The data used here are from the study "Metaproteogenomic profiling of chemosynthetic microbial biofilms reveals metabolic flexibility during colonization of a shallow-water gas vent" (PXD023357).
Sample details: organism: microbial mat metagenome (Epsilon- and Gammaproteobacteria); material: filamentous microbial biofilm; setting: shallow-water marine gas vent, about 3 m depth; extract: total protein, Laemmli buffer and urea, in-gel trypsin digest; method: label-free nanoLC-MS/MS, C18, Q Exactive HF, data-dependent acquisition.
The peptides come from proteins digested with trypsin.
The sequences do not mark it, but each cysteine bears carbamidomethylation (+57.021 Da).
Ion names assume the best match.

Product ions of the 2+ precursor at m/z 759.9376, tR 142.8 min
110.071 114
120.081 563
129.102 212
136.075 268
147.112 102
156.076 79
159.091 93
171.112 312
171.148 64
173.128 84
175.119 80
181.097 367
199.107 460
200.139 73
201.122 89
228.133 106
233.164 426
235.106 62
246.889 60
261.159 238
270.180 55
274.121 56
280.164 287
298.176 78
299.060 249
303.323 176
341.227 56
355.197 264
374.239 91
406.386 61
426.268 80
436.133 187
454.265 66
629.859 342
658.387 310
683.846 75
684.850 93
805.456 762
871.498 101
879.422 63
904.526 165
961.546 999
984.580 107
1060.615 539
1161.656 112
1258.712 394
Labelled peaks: [(147.112, "y1 +K"), (374.239, "y3 +NL"), (658.387, "y6 +GNL"), (805.456, "y7 +F"), (904.526, "y8 +V"), (961.546, "y9 +G"), (1060.615, "y10 +V"), (1161.656, "y11 +T"), (1258.712, "y12 +P"), (629.859, "y12^2"), (261.159, "b2 +IF"), (129.102, "y1-18"), (233.164, "a2"), (171.112, "internal PT-28"), (173.128, "internal TV-28"), (181.097, "internal PT-18"), (199.107, "internal PT"), (200.139, "internal NL-28"), (201.122, "internal TV"), (228.133, "internal NL"), (280.164, "internal PTV-18"), (298.176, "internal PTV"), (355.197, "internal PTVG"), (454.265, "internal PTVGV"), (120.081, "imm(F)")]
Potential peptides:
* IFPTVGVFGNLNLK [0.99]
Modifications: none | Formula: C73H115N17O18 | Mass error: +0.0 ppm | Matched intensity: 77% | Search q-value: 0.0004 | Neutral mass: 1517.861 Da | Order not fixed by the main ion series: I1-F2, G9-L11, N12-L13